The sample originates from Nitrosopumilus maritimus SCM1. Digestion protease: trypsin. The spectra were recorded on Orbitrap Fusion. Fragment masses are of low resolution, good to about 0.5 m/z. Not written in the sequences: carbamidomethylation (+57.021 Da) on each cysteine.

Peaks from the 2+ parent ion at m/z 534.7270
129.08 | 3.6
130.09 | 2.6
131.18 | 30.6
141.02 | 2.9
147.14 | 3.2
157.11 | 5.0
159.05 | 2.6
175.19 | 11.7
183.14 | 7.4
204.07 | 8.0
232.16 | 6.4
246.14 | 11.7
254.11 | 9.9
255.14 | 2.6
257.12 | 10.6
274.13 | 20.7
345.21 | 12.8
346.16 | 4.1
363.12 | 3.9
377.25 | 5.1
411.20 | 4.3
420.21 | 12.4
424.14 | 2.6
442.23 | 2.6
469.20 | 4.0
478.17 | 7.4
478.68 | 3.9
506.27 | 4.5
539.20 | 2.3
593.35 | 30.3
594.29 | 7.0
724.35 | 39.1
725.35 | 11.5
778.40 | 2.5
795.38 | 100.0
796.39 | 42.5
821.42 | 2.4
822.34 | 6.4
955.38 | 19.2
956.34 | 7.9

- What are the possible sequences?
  {"LCAMSESDR": "99%"}

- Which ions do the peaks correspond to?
  175.19 y1, 377.25 y3, 506.27 y4, 254.11 y4^2, 593.35 y5, 724.35 y6, 795.38 y7, 955.38 y8, 478.17 y8^2, 274.13 b2, 345.21 b3, 157.11 y1-H2O, 778.40 y7-NH3, 469.20 y8-H2O^2, 257.12 b2-NH3, 246.14 a2, 594.29 y5 13C, 725.35 y6 13C, 796.39 y7 13C, 956.34 y8 13C

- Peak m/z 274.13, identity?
  The peak at m/z 274.13 belongs to b2, i.e. the first 2 residues (LC), charge 1+.

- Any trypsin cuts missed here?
  Zero missed sites.

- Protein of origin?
  Periplasmic ligand-binding sensor protein (Nmar_0363, A9A475), residues 308 to 316.

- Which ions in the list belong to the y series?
  y1, y3, y4, y5, y6, y7 and y8.